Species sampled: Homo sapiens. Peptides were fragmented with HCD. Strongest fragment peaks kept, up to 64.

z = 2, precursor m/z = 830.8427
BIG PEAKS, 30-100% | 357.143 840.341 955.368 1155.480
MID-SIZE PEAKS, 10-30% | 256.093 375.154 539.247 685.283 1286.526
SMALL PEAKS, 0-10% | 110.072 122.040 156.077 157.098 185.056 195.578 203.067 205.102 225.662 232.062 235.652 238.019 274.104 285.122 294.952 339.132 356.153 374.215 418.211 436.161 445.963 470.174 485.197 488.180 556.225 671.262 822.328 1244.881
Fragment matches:
156.077 → y1 +H
285.122 → y2 +E
356.153 → y3 +A
485.197 → y4 +E
840.341 → y7 +PEE
955.368 → y8 +D
1155.480 → y10 +SL
1286.526 → y11 +M
203.067 → b2 +DS
274.104 → b3 +A
375.154 → b4 +T
685.283 → y12-H2O 2+
185.056 → b2-H2O
256.093 → b3-H2O
357.143 → b4-H2O
488.180 → b5-H2O
822.328 → precursor-NH3 2+
556.225 → int. PEEEA
110.072 → imm(H)
Putative peptide: DSATMSLDPEEEAEH (firm, 99%)
Modified residues: none
Elemental formula: C66H101N17O31S
Species: Homo sapiens
Measured neutral mass: 1659.671 Da
Order taken from the database: D1-S2, S6-L7, P9-E11